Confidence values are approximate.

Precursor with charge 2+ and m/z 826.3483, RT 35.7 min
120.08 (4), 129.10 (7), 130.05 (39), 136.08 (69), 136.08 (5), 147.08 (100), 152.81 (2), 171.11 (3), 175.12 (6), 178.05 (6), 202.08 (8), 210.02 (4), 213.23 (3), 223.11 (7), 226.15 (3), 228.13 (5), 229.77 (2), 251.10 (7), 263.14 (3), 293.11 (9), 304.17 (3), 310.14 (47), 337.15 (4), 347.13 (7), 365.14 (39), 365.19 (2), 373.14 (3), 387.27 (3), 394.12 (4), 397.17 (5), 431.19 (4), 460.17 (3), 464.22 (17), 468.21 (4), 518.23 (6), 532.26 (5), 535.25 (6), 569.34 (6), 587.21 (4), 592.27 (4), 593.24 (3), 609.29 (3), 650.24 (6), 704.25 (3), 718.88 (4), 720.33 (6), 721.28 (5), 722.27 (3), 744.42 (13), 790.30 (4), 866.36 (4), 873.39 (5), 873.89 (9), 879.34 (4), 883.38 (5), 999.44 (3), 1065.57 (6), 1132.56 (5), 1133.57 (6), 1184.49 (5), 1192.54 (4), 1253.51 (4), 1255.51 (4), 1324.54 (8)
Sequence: NSYVAGQYDDAASYQ
Posterior probability: 0.99
Chemical formula: C71H98N18O28; Monoisotopic mass: 1650.6798 Da; Intensity explained: 72%; Protein: Glucose-6-phosphate 1-dehydrogenase (G6PD, P11413); Protein positions: 105-119; Neutral mass: 1650.682 Da; Specificity: one end was not made by the enzyme; Order not fixed by the main ion series: N1-S2, D9-A11
Peak labels:
ion	m/z
y1-NH3+	130.05
immonium Y	136.08
y1+	147.08
int(VA)	171.11
b2+	202.08
int(SY-CO)	223.11
int(VAG)	228.13
int(SY)	251.10
int(YV)	263.14
y2-NH3+	293.11
y2+	310.14
a3+	337.15
b3-H2O+	347.13
b3+	365.14
int(DDAA)	373.14
int(YDD)	394.12
y3+	397.17
b4+	464.22
y4+	468.21
b5-NH3+	518.23
b5+	535.25
b6+	592.27
b7+	720.33
b8-NH3+	866.36
b8+	883.38
b11+	1184.49
b12+	1255.51
b13-H2O+	1324.54

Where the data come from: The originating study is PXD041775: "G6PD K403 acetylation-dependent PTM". Sampled organism(s): Homo sapiens. The study asks which posttranslational modifications of G6PD depend on acetylation of lysine 403. Site-specifically acetylated, Flag-tagged G6PD (acetyl-K403, or a control variant) was expressed in HEK293T cells by genetic code expansion, co-expressed with active Fyn kinase or catalytically inactive Fyn. It was then immunoprecipitated and analysed by LC-MS/MS for modification sites. Conditions of this sample: strain: HEK293T; material: immunoprecipitated Flag-tagged G6PD (gel band); extract: anti-Flag immunoprecipitation, in-gel tryptic digest. The digest was prepared with trypsin. The mass spectrometer used was Q Exactive, with HCD as the fragmentation method.